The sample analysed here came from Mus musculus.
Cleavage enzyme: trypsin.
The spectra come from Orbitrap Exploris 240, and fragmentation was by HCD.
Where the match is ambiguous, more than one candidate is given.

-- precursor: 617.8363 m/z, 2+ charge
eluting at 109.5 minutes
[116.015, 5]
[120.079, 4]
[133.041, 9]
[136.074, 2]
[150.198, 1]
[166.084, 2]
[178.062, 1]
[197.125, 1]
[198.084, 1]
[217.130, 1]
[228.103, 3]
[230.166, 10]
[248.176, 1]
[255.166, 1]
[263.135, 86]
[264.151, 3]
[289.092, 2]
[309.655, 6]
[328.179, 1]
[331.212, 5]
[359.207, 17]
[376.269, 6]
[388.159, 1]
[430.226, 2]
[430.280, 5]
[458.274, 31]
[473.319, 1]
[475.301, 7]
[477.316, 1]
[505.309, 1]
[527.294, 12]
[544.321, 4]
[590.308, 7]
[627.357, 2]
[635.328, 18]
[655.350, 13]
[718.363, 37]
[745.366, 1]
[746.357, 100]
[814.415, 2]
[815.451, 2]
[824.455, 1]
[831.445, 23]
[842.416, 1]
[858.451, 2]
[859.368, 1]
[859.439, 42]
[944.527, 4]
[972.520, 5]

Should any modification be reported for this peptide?
Yes, it has a TMT 6/10/11-plex tag on the N-terminus and carbamidomethylation on C3.

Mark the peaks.
166.084 (y1); 263.135 (y2); 359.207 (b1); 458.274 (b2); 746.357 (b4); 859.439 (b5); 972.520 (b6); 842.416 (b5-NH3); 331.212 (a1); 430.280 (a2); 590.308 (a3); 718.363 (a4); 831.445 (a5); 944.527 (a6); 289.092 (int C(cam)Q); 388.159 (int VC(cam)Q); 120.079 (Imm-F); 133.041 (Imm-C(cam)); 230.166 (tag ion)

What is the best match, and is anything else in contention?
(tmt)-EVC(cam)QLLPF
Confidence: highly likely

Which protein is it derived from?
Neurochondrin (Ncdn, Q9Z0E0), residues 413 to 420.

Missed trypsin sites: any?
Missed sites: 0.